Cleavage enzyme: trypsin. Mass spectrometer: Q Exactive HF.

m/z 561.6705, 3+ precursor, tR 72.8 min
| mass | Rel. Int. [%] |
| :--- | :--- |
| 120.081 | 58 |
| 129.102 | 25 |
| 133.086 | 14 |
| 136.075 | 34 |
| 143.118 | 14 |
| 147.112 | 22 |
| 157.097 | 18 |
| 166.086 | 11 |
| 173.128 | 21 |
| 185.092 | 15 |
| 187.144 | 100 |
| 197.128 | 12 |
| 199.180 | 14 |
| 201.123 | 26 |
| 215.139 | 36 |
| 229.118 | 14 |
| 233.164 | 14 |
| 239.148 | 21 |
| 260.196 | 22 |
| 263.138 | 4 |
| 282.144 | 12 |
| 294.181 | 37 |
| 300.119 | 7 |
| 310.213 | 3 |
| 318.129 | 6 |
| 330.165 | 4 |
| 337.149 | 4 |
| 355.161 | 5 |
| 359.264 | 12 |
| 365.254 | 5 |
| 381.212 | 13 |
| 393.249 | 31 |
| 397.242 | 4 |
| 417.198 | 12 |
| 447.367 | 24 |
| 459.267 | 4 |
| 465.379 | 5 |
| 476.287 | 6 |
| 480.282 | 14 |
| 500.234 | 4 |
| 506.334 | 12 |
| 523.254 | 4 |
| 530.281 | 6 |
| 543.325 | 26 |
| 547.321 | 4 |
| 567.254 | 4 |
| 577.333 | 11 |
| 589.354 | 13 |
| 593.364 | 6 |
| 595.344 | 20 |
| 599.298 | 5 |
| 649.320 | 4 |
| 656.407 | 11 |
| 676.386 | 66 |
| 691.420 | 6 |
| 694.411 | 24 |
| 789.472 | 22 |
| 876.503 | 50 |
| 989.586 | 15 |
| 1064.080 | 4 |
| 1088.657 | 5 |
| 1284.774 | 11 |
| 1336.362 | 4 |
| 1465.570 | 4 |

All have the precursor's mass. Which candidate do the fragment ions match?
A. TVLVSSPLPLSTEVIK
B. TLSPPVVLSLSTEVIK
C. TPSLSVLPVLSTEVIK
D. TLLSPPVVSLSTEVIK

Selected: B, TLSPPVVLSLSTEVIK.

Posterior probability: 0.99
Ions assigned:
187.144  a2
676.386  y6
876.503  y8
294.181  internal-PPV
215.139  b2
393.249  internal-PPVV
201.123  internal-LS
129.102  y1-H2O
694.411  b7
147.112  y1
789.472  y7
260.196  y2
173.128  internal-LS-CO
595.344  b6
157.097  internal-SP-CO
185.092  internal-SP
989.586  y9
229.118  internal-EV
589.354  y5
381.212  b4-H2O
359.264  y3
506.334  internal-PPVVL
417.198  internal-STEV
197.128  b2-H2O
282.144  internal-SPP
1284.774  y12
577.333  b6-H2O
300.119  internal-STE-H2O
593.364  internal-PPVVLS
691.420  y13++
318.129  internal-STE
1088.657  y10
330.165  internal-TEV